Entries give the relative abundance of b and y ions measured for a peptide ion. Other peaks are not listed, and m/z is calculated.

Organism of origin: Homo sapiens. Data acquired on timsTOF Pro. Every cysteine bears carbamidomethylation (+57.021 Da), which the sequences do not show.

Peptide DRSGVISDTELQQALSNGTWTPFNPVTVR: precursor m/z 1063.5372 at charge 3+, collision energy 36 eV
    pico 465.264 intens. 85 "y8++"
    pico 474.303 intens. 15 "y4+"
    pico 515.788 intens. 65 "y9++"
    pico 571.356 intens. 54 "y5+"
    pico 628.341 intens. 55 "b6+"
    pico 685.399 intens. 49 "y6+"
    pico 715.350 intens. 70 "b13++"
    pico 807.410 intens. 54 "b15++"
    pico 830.400 intens. 33 "b8+"
    pico 832.468 intens. 23 "y7+"
    pico 850.926 intens. 41 "b16++"
    pico 907.948 intens. 47 "b17++"
    pico 929.520 intens. 65 "y8+"
    pico 936.458 intens. 34 "b18++"
    pico 986.982 intens. 57 "b19++"
    pico 1030.568 intens. 20 "y9+"
    pico 1065.061 intens. 78 "y19++"
    pico 1080.022 intens. 100 "b20++"
    pico 1130.546 intens. 55 "b21++"
    pico 1173.575 intens. 27 "b11+"
    pico 1216.647 intens. 62 "y10+"
    pico 1429.692 intens. 30 "b13+"
    pico 1613.813 intens. 34 "b15+"

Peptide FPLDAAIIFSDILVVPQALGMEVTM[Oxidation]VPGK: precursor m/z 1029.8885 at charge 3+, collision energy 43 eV
    pico 547.291 intens. 46 "y5+"
    pico 728.398 intens. 47 "b7+"
    pico 737.376 intens. 100 "y14++"
    pico 841.482 intens. 5 "b8+"
    pico 876.450 intens. 59 "y8+"
    pico 1473.744 intens. 23 "y14+"

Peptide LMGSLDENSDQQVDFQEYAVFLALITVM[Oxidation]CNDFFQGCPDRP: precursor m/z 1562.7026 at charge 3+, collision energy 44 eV
    pico 272.172 intens. 66 "y2+"
    pico 484.251 intens. 59 "y4+"
    pico 644.282 intens. 92 "y5+"
    pico 701.304 intens. 26 "y6+"
    pico 829.362 intens. 45 "y7+"
    pico 986.921 intens. 56 "y16++"
    pico 1043.463 intens. 80 "y17++"
    pico 1078.982 intens. 100 "y18++"
    pico 1190.499 intens. 73 "b11+"
    pico 1209.058 intens. 48 "y20++"
    pico 1238.526 intens. 76 "y10+"
    pico 1659.635 intens. 64 "y13+"

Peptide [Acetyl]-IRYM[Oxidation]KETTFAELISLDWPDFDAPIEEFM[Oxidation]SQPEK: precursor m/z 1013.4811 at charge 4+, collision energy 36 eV
    pico 650.324 intens. 59 "b10++"
    pico 827.929 intens. 50 "b13++"
    pico 948.422 intens. 61 "y16++"
    pico 980.487 intens. 21 "b7+"
    pico 1081.535 intens. 41 "b8+"
    pico 1098.975 intens. 18 "y18++"
    pico 1155.517 intens. 53 "y19++"
    pico 1199.033 intens. 100 "y20++"
    pico 1255.575 intens. 20 "y21++"
    pico 1299.640 intens. 10 "b10+"
    pico 1312.117 intens. 39 "y22++"
    pico 1376.639 intens. 34 "y23++"
    pico 1412.157 intens. 32 "y24++"

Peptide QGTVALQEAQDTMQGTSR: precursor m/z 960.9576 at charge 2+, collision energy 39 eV
    pico 287.135 intens. 50 "b3+"
    pico 420.220 intens. 72 "y4+"
    pico 548.279 intens. 52 "y5+"
    pico 570.325 intens. 100 "b6+"
    pico 698.383 intens. 87 "b7+"
    pico 780.367 intens. 59 "y7+"
    pico 895.394 intens. 61 "y8+"
    pico 1023.452 intens. 50 "y9+"
    pico 1026.521 intens. 71 "b10+"
    pico 1094.490 intens. 30 "y10+"
    pico 1223.532 intens. 8 "y11+"
    pico 1351.591 intens. 24 "y12+"

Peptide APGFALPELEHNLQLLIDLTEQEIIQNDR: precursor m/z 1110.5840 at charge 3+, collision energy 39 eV
    pico 404.189 intens. 74 "y3+"
    pico 532.247 intens. 56 "y4+"
    pico 645.331 intens. 56 "y5+"
    pico 850.447 intens. 100 "y14++"
    pico 872.475 intens. 47 "b16++"
    pico 1015.517 intens. 39 "y8+"
    pico 1093.596 intens. 81 "b20++"
    pico 1158.118 intens. 92 "b21++"
    pico 1245.607 intens. 28 "y10+"

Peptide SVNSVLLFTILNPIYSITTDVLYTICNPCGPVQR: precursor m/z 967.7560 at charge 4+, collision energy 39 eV
    pico 303.178 intens. 38 "y2+"
    pico 358.679 intens. 54 "y6++"
    pico 407.205 intens. 79 "y7++"
    pico 464.227 intens. 60 "y8++"
    pico 487.251 intens. 65 "b5+"
    pico 499.299 intens. 78 "y4+"
    pico 556.320 intens. 94 "y5+"
    pico 600.335 intens. 53 "b6+"
    pico 600.784 intens. 89 "y10++"
    pico 713.419 intens. 50 "b7+"
    pico 716.351 intens. 69 "y6+"
    pico 732.840 intens. 21 "y12++"
    pico 789.382 intens. 56 "y13++"
    pico 813.404 intens. 100 "y7+"
    pico 860.488 intens. 48 "b8+"
    pico 927.447 intens. 77 "y8+"
    pico 946.953 intens. 53 "y16++"
    pico 961.535 intens. 31 "b9+"
    pico 997.477 intens. 47 "y17++"
    pico 1054.019 intens. 32 "y18++"
    pico 1074.619 intens. 26 "b10+"
    pico 1087.477 intens. 69 "y9+"
    pico 1097.535 intens. 47 "y19++"
    pico 1179.067 intens. 37 "y20++"
    pico 1187.703 intens. 53 "b11+"
    pico 1200.561 intens. 14 "y10+"
    pico 1284.135 intens. 23 "y22++"
    pico 1301.609 intens. 69 "y11+"
    pico 1464.672 intens. 25 "y12+"
    pico 1511.883 intens. 18 "b14+"
    pico 1577.756 intens. 8 "y13+"